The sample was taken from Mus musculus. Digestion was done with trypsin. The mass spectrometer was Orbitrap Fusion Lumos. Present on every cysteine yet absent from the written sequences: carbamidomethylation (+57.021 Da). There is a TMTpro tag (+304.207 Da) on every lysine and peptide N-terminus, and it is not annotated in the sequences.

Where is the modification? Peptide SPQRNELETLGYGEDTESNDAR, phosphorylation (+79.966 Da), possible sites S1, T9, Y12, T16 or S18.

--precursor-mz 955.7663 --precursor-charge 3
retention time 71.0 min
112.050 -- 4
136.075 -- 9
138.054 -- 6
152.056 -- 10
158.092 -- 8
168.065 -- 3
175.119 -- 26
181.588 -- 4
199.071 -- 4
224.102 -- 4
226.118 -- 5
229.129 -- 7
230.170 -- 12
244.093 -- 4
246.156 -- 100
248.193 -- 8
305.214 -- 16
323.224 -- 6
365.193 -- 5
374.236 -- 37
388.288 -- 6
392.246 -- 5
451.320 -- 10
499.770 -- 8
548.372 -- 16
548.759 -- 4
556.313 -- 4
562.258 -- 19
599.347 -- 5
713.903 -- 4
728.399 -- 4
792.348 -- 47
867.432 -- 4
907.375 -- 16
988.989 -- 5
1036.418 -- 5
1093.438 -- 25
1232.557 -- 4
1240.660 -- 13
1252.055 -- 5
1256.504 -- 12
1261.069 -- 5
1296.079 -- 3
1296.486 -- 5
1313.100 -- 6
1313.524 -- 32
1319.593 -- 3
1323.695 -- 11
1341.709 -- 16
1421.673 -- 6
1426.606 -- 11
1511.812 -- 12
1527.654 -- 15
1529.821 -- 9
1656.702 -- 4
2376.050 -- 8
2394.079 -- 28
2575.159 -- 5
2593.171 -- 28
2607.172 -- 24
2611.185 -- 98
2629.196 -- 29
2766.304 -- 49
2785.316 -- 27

The site of modification is S1; the peptide is S(ph)PQRNELETLGYGEDTESNDAR. With the modification on S1 there is a fit to y14 at 1527.654, y15 at 1656.702 and y21 at 2394.079; with it on T9 there is not. S1, not Y12, is consistent with y12 at 1313.524, y14 at 1527.654 and y21 at 2394.079. The assignment to S1 agrees with y7 at 792.348, y12 at 1313.524 and y21 at 2394.079, while the assignment to T16 does not.

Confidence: 0.99
Labelled peaks: {"immonium Y": 136.075, "y1-NH3": 158.092, "y1": 175.119, "internal PQ": 226.118, "y2-NH3": 229.129, "internal NE": 244.093, "y2": 246.156, "whole tag": 305.214, "b6-H3PO4++": 499.770, "b6++": 548.759, "b7-H3PO4++": 556.313, "y5": 562.258, "b3-H3PO4": 599.347, "y7": 792.348, "y8": 907.375, "y9": 1036.418, "y10": 1093.438, "b8-H3PO4": 1240.660, "y11": 1256.504, "y12-NH3": 1296.486, "y12": 1313.524, "b9-H3PO4": 1341.709, "b9-H2O": 1421.673, "y13": 1426.606, "b11-H3PO4": 1511.812, "y14": 1527.654, "y15": 1656.702, "y21-H2O": 2376.050, "y21": 2394.079}